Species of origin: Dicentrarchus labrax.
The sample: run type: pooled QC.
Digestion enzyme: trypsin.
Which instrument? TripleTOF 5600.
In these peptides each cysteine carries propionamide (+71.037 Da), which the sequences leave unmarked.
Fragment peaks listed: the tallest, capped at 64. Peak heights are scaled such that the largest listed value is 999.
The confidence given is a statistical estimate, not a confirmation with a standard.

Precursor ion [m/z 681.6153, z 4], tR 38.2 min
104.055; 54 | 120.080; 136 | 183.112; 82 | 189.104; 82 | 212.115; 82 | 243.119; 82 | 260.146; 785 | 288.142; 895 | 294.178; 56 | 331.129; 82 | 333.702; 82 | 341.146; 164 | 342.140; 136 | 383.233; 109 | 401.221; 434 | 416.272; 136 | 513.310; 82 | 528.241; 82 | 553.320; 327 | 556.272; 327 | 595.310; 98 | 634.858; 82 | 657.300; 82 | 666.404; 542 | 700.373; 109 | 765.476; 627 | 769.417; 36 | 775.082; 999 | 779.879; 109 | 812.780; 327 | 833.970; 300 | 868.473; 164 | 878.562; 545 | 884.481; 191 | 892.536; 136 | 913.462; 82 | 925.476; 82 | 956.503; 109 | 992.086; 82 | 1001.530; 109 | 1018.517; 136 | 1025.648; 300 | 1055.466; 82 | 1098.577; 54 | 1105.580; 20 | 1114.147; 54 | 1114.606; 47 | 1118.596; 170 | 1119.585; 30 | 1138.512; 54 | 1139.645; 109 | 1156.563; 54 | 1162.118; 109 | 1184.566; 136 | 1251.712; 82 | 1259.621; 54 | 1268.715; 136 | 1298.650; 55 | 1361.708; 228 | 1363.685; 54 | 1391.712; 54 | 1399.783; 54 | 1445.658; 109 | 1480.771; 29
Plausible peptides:
1. CLIPNESKTPGLMENFLVIHQLR (99%)
Mods: only the fixed ones; Molecular formula: C121H199N33O34S2; Theoretical neutral mass: 2722.4299 Da; Precursor mass error: +0.8 ppm; Intensity explained: 66%; Bond coverage: 11 of 22
Identified fragments: 104.055 (M immonium), 120.080 (F immonium), 260.146 (a(2)), 288.142 (b(2)), 333.702 (y(5) 2+), 341.146 (PNE internal), 383.233 (y(6) 2+), 401.221 (b(3)), 513.310 (y(8) 2+), 553.320 (y(4)), 556.272 (PNESK internal), 634.858 (y(10) 2+), 666.404 (y(5)), 700.373 (y(11) 2+), 765.476 (y(6)), 775.082 (y(20) 3+), 812.780 (y(21) 3+), 833.970 (y(14) 2+), 878.562 (y(7)), 884.481 (y(15) 2+), 956.503 (b(8)), 1162.118 (y(20) 2+), 1268.715 (y(10))